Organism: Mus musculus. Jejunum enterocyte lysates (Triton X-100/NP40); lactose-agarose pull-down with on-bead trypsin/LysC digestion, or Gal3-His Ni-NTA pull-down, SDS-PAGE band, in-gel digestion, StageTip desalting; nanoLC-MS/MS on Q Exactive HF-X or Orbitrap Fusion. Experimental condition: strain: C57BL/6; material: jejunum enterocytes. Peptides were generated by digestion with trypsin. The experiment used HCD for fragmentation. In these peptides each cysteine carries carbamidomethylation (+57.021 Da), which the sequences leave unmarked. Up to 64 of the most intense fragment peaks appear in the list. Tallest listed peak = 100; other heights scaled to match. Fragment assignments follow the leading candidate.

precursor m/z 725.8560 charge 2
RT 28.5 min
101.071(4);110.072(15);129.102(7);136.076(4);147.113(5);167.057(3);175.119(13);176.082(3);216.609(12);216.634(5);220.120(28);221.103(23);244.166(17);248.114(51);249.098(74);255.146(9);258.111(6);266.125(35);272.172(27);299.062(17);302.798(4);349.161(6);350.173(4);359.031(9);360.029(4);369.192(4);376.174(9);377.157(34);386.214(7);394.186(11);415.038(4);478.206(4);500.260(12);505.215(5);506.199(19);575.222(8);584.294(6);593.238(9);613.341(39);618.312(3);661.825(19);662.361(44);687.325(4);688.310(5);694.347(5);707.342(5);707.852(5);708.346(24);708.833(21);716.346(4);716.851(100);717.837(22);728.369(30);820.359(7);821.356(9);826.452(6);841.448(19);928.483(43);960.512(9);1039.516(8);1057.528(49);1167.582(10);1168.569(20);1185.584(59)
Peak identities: y1 +R (175.119), y2 +P (272.172), y3 +N (386.214), y4 +N (500.260), y5 +I (613.341), y6 +D (728.369), y7 +L (841.448), y8 +S (928.483), y9 +E (1057.528), y10 +Q (1185.584), y11^2 +H (661.825), b2 +QH (266.125), b3 +Q (394.186), y2-NH3 (255.146), y3-NH3 (369.192), y9-H2O (1039.516), y10-H2O (1167.582), y10-H2O^2 (584.294), b2-H2O (248.114), b2-NH3 (249.098), b3-H2O (376.174), b3-NH3 (377.157), b4-H2O (505.215), b4-NH3 (506.199), b7-H2O (820.359), a1 (101.071), precursor-H2O^2 (716.851), imm. H (110.072)
Interpretation: QHQESLDINNPR 0.99
PTMs: none
Elemental formula: C59H95N21O22
Mass error: +1.0 ppm
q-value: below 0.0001
Source protein: unspecific monooxygenase (Cyp2c65, Q148B1)